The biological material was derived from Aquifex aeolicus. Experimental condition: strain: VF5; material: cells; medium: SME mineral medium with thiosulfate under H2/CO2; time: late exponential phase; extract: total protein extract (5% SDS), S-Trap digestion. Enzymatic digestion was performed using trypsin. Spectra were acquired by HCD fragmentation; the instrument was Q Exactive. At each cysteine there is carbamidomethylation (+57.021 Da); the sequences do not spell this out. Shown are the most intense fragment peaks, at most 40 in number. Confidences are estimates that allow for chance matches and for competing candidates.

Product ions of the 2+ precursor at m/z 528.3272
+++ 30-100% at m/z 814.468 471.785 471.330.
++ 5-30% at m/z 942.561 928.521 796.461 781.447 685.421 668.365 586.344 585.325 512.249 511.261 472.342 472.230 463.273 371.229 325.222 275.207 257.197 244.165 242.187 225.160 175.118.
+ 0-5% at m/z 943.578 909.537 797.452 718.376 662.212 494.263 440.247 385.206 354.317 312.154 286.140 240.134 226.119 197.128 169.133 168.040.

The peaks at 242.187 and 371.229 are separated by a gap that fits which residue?
The two peaks differ by 129.042; this matches glutamate (E), residue mass 129.043.

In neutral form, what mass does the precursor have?
1054.640 Da, the result of (m/z minus 1.00728) times 2.

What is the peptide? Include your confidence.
{"IKEVDPVKK": 0.99}

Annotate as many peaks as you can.
275.207 y2, 471.330 y4, 685.421 y6, 814.468 y7, 942.561 y8, 471.785 y8++, 242.187 b2, 371.229 b3, 585.325 b5, 781.447 b7, 909.537 b8, 257.197 y2-H2O, 796.461 y7-H2O, 463.273 y8-NH3++, 225.160 b2-NH3, 169.133 internal PV-CO, 197.128 internal PV, 312.154 internal VDP, 325.222 internal PVK, 440.247 internal DPVK

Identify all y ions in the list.
y2, y4, y6, y7 and y8.